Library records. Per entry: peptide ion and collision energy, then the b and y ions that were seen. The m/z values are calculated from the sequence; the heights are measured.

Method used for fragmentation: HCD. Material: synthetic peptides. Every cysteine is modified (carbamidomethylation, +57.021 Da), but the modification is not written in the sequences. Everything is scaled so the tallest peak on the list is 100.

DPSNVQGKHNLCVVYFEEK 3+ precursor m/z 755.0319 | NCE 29
147.113 67 y1
213.087 70 b2
276.155 100 y2
300.119 59 b3
405.198 33 y3
414.162 63 b4
482.236 15 b9 2+
513.230 82 b5
537.252 7 y8 2+
539.257 33 b10 2+
552.266 63 y4
595.799 26 b11 2+
641.289 22 b6
675.815 22 b12 2+
715.330 100 y5
719.345 48 y11 2+
725.349 26 b13 2+
774.883 19 b14 2+
783.393 11 y12 2+
811.903 67 y13 2+
814.398 82 y6
856.415 11 b15 2+
875.933 52 y14 2+
913.467 48 y7
925.467 56 y15 2+
929.949 7 b16 2+
982.488 59 y16 2+
1026.004 63 y17 2+
1073.497 70 y8
1186.581 26 y9
1300.624 15 y10
1437.683 7 y11

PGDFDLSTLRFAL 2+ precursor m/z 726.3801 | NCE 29
132.102 2 y1
155.081 18 b2
203.139 3 y2
270.108 65 b3
350.207 4 y3
417.177 26 b4
506.309 18 y4
532.204 72 b5
551.780 27 b10 2+
619.393 14 y5
625.314 24 b11 2+
645.288 11 b6
660.833 43 b12 2+
720.440 33 y6
732.320 5 b7
807.472 100 y7
833.368 1 b8
920.556 76 y8
946.452 2 b9
1035.583 53 y9
1102.553 7 b10
1182.652 28 y10
1249.621 1 b11
1297.679 24 y11
1320.658 1 b12
1354.700 42 y12

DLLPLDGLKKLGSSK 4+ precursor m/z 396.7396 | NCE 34
147.113 13 y1
229.118 46 b2
234.145 9 y2
306.531 4 y9 3+
310.192 7 y6 2+
321.177 4 y3
374.240 7 y7 2+
378.198 22 y4
414.919 100 y12 3+
459.293 30 y9 2+
491.282 28 y5
516.806 43 y10 2+
573.348 50 y11 2+
619.377 17 y6
621.874 41 y12 2+
747.472 9 y7
917.578 4 y9
1032.605 4 y10

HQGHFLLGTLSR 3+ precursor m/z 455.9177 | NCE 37
175.119 19 y1
230.606 29 b4 2+
262.151 6 y2
266.125 22 b2
304.140 28 b5 2+
323.146 14 b3
360.682 4 b6 2+
375.235 7 y3
460.205 100 b4
476.283 9 y4
533.304 69 y5
607.274 19 b5
646.388 53 y6
720.358 4 b6
759.472 14 y7
906.541 4 y8

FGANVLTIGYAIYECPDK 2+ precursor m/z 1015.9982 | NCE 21
359.193 13 y3
390.177 10 b4
489.246 25 b5
519.223 16 y4
602.330 25 b6
648.266 7 y5
703.377 7 b7
811.329 17 y6
816.461 18 b8
924.413 19 y7
995.450 19 y8
1107.583 8 b11
1158.514 20 y9
1215.535 100 y10
1328.619 34 y11
1429.667 54 y12
1542.751 35 y13

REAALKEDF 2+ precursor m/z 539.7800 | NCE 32
166.086 26 y1
281.113 23 y2
286.151 3 b2
335.206 2 b6 2+
357.188 2 b3
399.727 56 b7 2+
410.156 5 y3
428.225 22 b4
457.241 100 b8 2+
538.251 10 y4
541.309 91 b5
669.404 67 b6
722.372 2 y6
798.447 23 b7
913.474 5 b8

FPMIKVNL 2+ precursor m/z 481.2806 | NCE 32
132.102 47 y1
245.128 14 b2
246.145 7 y2
345.213 4 y3
358.712 1 b6 2+
359.220 2 y6 2+
376.169 4 b3
407.746 100 y7 2+
473.308 25 y4
489.253 3 b4
586.392 32 y5
617.348 2 b5
716.416 11 b6
717.433 40 y6
814.486 14 y7

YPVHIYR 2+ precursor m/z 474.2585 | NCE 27
175.119 4 y1
261.123 17 b2
294.666 29 y4 2+
338.182 7 y2
344.200 12 y5 2+
360.192 4 b3
392.727 100 y6 2+
451.266 17 y3
497.251 3 b4
588.325 55 y4
610.335 2 b5
687.394 42 y5
773.398 1 b6
784.446 23 y6

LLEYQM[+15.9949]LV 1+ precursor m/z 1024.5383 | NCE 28
227.175 57 b2
356.218 86 b3
378.206 62 y3
506.264 51 y4
519.281 43 b4
647.340 37 b5
669.328 47 y5
794.375 100 b6
907.459 54 b7

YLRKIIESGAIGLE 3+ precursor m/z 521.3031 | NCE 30
148.060 100 y1
217.132 3 b3 2+
261.145 14 y2
277.155 3 b2
318.166 2 y3
433.256 2 b3
502.300 2 b8 2+
530.811 6 b9 2+
561.351 1 b4
566.330 29 b10 2+
622.872 9 b11 2+
643.377 2 y12 2+
651.382 42 b12 2+
674.435 3 b5
707.924 7 b13 2+
787.519 3 b6
916.561 4 b7
1060.615 2 b9
1131.652 3 b10
1244.736 1 b11
1301.758 6 b12